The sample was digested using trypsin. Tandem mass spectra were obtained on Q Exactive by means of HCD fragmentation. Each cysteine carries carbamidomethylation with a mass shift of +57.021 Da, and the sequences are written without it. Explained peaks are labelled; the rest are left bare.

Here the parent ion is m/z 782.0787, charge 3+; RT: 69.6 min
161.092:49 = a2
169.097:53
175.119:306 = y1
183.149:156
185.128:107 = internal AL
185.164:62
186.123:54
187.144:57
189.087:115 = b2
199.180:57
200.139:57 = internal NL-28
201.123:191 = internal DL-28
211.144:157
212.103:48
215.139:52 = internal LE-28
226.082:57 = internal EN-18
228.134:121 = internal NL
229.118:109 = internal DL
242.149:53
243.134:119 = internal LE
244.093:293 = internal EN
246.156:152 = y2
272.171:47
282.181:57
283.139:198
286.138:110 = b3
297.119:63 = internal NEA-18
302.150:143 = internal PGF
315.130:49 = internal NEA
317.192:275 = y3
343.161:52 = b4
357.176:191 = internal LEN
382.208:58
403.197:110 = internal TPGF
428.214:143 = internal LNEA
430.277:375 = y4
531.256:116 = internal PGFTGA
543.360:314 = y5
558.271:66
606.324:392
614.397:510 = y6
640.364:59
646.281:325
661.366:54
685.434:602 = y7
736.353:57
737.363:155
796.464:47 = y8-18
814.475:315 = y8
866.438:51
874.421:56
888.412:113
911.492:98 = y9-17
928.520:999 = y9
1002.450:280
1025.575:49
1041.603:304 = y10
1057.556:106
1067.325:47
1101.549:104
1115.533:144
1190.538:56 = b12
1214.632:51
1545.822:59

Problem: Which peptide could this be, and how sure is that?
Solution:
* STPGFTGADLENLLNEAALLAAR: confident

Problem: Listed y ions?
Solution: y1, y2, y3, y4, y5, y6, y7, y8, y9 and y10.